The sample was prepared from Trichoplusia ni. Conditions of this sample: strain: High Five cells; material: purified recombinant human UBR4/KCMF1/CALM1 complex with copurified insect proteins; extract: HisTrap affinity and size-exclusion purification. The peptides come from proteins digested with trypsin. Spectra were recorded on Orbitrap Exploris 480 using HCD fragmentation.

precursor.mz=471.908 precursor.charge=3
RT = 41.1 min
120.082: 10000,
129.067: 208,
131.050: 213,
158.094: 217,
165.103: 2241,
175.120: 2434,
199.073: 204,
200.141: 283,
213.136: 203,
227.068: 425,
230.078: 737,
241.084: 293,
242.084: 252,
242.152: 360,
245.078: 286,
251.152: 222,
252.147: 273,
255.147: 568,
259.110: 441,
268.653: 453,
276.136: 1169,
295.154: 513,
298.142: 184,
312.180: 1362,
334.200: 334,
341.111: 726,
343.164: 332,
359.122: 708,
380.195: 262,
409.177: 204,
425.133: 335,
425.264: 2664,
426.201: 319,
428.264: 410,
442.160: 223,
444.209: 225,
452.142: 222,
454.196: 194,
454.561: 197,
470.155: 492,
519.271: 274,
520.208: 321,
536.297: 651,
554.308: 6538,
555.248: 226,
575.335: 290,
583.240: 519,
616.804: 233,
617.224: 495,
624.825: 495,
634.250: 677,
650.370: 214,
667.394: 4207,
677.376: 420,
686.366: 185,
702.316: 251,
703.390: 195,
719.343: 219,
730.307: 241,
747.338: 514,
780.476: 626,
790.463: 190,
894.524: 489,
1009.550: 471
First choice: FQEDNLLELHR
Estimated confidence: 99%
Monoisotopic mass: 1412.7048 Da | Share of listed intensity explained: 79% | Bonds covered: 9 of 10 | Protein match: U5 small nuclear ribonucleoprotein 200 kDa helicase (LOC113505650, A0A7E5WTU0) | Protein's organism: Trichoplusia ni | Measured neutral mass: 1412.702 Da
Assigned peaks: y1 175.120; y2 312.180; y3 425.264; y3++ 213.136; y4 554.308; y5 667.394; y5++ 334.200; y6 780.476; y7 894.524; y8 1009.550; b2 276.136; b4 520.208; b5 634.250; b6 747.338; y1-NH3 158.094; y2-NH3 295.154; y4-H2O 536.297; y4-H2O++ 268.653; y5-NH3 650.370; y10-H2O++ 624.825; b2-NH3 259.110; b5-NH3 617.224; b6-NH3 730.307; a6 719.343; internal ED-H2O 227.068; internal DN 230.078; internal ED 245.078; internal LH 251.152; internal EDN-H2O 341.111; internal DNL 343.164; internal EDN 359.122; internal ELH 380.195; imm F 120.082